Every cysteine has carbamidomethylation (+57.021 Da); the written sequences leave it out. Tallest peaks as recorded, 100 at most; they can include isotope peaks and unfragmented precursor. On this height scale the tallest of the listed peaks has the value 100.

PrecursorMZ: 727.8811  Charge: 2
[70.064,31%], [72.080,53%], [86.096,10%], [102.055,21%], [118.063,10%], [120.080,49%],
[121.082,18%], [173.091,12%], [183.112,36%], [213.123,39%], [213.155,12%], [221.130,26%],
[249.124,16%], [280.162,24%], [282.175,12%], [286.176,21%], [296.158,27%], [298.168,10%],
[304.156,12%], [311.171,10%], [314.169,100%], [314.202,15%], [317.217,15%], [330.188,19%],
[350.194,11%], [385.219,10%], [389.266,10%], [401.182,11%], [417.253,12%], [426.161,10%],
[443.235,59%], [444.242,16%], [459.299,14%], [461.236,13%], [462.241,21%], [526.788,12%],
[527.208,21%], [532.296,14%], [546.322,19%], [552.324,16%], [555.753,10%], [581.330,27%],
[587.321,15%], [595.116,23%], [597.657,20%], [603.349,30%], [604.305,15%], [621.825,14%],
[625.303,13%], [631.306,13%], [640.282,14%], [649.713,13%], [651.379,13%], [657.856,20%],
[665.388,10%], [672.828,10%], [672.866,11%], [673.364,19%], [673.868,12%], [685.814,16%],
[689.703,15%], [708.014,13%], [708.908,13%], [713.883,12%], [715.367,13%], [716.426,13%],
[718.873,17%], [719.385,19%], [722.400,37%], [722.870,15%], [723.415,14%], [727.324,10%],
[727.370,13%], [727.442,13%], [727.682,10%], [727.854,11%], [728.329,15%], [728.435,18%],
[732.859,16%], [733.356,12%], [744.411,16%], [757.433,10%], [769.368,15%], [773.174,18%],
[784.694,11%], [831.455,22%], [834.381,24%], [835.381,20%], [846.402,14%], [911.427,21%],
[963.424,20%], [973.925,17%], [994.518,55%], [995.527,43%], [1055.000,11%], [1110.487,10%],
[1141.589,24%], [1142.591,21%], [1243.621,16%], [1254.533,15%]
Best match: [+42.0106]-AVTFYDLGSAAGLK - high
Mods: acetylation on the N-terminus
Molecular formula: C67H103N15O21
Share of listed intensity explained: 36%
Neutral mass: 1453.748 Da
Peak annotations: V immonium = 72.08, L/I immonium = 86.10, F immonium = 120.08, b2 = 213.12, a3 = 286.18, b3-H2O = 296.16, b3 = 314.17, y3 = 317.22, int FYD = 426.16, b4-H2O = 443.24, b4-H2O isotope = 444.24, y5 = 459.30, b4 = 461.24, y6 = 546.32, y7 = 603.35, y12^2+ = 621.83, y8 = 716.43, precursor-H2O^2+ = 718.87, y9 = 831.46, y10 = 994.52, y10 isotope = 995.53, y11 = 1141.59, y11 isotope = 1142.59

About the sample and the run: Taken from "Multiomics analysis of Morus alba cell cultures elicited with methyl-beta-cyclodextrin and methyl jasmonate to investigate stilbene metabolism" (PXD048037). Organism of origin: Morus alba. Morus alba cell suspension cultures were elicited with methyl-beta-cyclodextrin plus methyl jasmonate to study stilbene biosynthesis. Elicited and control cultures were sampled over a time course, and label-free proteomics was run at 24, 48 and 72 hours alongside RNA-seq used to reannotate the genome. Experimental condition: material: suspension culture cells; extract: total protein, phenol extraction, tryptic digest. Proteolysis was carried out with trypsin. Instrument used: 6550 iFunnel Q-TOF LC/MS. Fragmentation used: CID.